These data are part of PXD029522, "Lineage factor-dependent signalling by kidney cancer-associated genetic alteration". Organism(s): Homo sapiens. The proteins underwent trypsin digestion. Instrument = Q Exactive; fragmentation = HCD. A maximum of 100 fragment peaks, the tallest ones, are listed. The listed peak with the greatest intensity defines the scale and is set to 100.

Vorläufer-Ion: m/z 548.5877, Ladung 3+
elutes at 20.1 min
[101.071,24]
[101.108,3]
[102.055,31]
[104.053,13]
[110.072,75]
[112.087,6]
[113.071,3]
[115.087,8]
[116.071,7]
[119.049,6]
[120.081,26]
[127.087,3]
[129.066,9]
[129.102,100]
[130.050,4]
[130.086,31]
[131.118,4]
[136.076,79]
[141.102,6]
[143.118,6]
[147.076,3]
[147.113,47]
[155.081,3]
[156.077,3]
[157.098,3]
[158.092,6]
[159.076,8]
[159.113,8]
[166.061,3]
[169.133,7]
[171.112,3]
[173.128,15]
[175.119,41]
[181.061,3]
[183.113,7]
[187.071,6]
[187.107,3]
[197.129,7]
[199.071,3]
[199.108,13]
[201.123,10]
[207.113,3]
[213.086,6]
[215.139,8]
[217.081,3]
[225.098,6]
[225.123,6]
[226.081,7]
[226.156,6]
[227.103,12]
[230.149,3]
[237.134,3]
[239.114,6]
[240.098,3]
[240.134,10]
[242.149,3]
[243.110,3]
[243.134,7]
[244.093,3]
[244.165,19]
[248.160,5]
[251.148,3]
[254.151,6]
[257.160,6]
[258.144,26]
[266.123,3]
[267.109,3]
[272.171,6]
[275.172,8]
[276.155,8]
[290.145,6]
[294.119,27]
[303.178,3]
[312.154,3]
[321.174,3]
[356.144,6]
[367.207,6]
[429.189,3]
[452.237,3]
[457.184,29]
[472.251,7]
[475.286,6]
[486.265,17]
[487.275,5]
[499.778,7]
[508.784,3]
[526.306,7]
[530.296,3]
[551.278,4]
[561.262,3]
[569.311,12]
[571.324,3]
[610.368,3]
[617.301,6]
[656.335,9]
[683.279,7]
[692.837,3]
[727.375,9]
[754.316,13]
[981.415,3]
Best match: [Formyl]-QHYPEAYASPSHTK
Conf.: probable, 85%
Modifications: formylation on the N-terminus; Chemical formula: C73H102N20O24; Monoisotopic mass: 1642.7376 Da; Precursor error: +2.2 ppm; Bonds covered: 9 of 13; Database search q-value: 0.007; From protein: Paired box protein Pax-8 (PAX8, Q06710); Position in protein: 243-256; Species: Homo sapiens; Precursor neutral mass: 1642.741 Da
Ions assigned: 101.071: immonium Q; 101.108: immonium K; 102.055: immonium E; 110.072: immonium H; 116.071: y2-NH3 2+; 129.066: a1; 129.102: y1-H2O; 130.086: y1-NH3; 136.076: immonium Y; 147.113: y1; 230.149: y2-H2O; 248.160: y2; 266.123: a2; 294.119: b2; 367.207: y3-H2O; 429.189: a3; 457.184: b3; 472.251: y4; 656.335: y6; 683.279: b5; 727.375: y7; 754.316: b6